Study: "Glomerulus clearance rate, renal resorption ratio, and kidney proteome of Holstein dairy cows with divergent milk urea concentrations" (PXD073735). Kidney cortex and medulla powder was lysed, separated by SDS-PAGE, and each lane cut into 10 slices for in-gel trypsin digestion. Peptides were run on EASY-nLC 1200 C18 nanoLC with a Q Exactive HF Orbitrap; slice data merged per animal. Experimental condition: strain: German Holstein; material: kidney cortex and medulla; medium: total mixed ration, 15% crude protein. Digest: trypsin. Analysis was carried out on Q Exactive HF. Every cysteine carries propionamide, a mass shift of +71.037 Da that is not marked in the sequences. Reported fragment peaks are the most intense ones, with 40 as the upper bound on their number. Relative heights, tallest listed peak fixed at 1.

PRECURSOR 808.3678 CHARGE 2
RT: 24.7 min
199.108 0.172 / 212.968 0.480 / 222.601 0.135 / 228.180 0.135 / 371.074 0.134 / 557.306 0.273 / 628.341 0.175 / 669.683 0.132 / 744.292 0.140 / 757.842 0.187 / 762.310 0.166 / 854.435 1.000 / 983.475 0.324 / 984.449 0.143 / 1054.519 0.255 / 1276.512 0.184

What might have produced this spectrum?
TPSM[+15.9949]EAEPEAPSPTR
Estimated probability: 99%

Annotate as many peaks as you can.
854.435 (y_8) | 983.475 (y_9) | 557.306 (y_5) | 1054.519 (y_10) | 757.842 (y_14^2+) | 628.341 (y_6) | 199.108 (b_2) | 744.292 (b_7-H2O)